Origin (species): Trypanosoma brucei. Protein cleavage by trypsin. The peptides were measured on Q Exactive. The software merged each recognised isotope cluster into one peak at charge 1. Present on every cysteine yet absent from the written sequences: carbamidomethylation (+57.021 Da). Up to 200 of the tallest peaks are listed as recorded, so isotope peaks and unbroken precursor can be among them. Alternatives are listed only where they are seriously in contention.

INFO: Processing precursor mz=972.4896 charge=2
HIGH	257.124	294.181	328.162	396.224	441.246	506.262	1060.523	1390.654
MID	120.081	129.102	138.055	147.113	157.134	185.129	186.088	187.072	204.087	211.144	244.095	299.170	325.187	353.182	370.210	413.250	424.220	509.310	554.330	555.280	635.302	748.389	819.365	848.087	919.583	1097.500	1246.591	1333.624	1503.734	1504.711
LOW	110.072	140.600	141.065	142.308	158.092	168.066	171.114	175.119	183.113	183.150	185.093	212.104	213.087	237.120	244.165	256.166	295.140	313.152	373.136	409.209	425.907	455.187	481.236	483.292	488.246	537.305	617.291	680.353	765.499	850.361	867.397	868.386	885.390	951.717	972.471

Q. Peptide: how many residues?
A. Number of residues: 19.

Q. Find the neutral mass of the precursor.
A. Using (m/z − 1.00728) × 2, the mass is 1942.965 Da.

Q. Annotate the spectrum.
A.
m/z 120.081: immonium F
m/z 129.102: y(1)-H2O
m/z 147.113: y(1)
m/z 157.134: a(2)
m/z 158.092: AN-CO internal
m/z 171.114: IG internal
m/z 185.093: PD-CO internal
m/z 185.129: b(2)
m/z 186.088: AN internal
m/z 187.072: GE internal
m/z 212.104: PN internal
m/z 213.087: PD internal
m/z 256.166: b(3)
m/z 257.124: AAN internal
m/z 294.181: y(2)
m/z 295.140: PNT-H2O internal
m/z 299.170: NAI internal
m/z 313.152: PNT internal
m/z 328.162: AANA internal
m/z 353.182: b(4)-NH3
m/z 370.210: b(4)
m/z 409.209: y(3)
m/z 413.250: a(5)
m/z 424.220: b(5)-NH3
m/z 441.246: b(5)
m/z 488.246: y(4)-H2O
m/z 506.262: y(4)
m/z 537.305: b(6)-NH3
m/z 554.330: b(6)
m/z 555.280: PNTLE internal
m/z 617.291: y(5)-H2O
m/z 635.302: y(5)
m/z 748.389: y(6)
m/z 1060.523: y(9)
m/z 1246.591: y(11)
m/z 1333.624: y(12)
m/z 1390.654: y(13)
m/z 1503.734: y(14)

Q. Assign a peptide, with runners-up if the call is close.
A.
- IAANAIGSGEPNTLEPDFK (0.99)

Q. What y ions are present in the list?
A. y1, y2, y3, y4, y5, y6, y9, y11, y12, y13 and y14.

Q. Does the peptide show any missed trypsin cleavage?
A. No site was missed.

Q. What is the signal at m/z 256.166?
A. Ion: b(3). m/z: 256.166. Corresponds to the first 3 residues (IAA), charge 1+.